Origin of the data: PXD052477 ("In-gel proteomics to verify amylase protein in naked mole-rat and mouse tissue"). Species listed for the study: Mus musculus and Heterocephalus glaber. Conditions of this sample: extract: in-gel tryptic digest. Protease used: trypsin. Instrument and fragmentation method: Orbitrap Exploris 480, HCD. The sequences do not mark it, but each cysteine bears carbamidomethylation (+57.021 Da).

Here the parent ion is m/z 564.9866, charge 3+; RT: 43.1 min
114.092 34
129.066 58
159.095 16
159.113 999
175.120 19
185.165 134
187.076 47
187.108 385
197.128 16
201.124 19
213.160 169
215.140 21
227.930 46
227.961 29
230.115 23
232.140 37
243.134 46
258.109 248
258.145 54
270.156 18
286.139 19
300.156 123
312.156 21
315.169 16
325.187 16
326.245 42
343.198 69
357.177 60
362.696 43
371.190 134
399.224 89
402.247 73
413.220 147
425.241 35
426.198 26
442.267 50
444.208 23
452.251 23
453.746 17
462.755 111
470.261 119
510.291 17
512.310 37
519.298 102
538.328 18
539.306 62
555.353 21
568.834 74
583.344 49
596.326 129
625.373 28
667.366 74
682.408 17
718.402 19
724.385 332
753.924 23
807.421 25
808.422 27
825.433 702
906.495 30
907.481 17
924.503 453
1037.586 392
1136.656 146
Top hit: SVAGEIVLVTGAGHGIGR
Conf.: firm, 99%
Chemical formula: C73H125N23O23
Theoretical neutral mass: 1691.9319 Da
Intensity explained: 89%
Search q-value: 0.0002
Neutral mass: 1691.938 Da
Stretches of unproven order: S1-V2, G15-I16
Fragment ions:
- AG internal, 129.066
- a2, 159.113
- y1, 175.120
- IV-CO internal, 185.165
- b2, 187.108
- VT internal, 201.124
- IV internal, 213.160
- EI-CO internal, 215.140
- TGA internal, 230.115
- y2, 232.140
- EI internal, 243.134
- AGE internal, 258.109
- b3, 258.145
- y5 2+, 270.156
- GEI internal, 300.156
- b4, 315.169
- IVL internal, 326.245
- VAGE internal, 357.177
- y8 2+, 362.696
- AGEI internal, 371.190
- GEIV internal, 399.224
- y4, 402.247
- y9 2+, 413.220
- b5-H2O, 426.198
- b5, 444.208
- y10-H2O 2+, 453.746
- y10 2+, 462.755
- y11-H2O 2+, 510.291
- y11 2+, 519.298
- y5, 539.306
- y12 2+, 568.834
- y6, 596.326
- y13 2+, 625.373
- y7, 667.366
- y15 2+, 718.402
- y8, 724.385
- y16 2+, 753.924
- y9-H2O, 807.421
- y9, 825.433
- y10-H2O, 906.495
- y10-NH3, 907.481
- y10, 924.503
- y11, 1037.586
- y12, 1136.656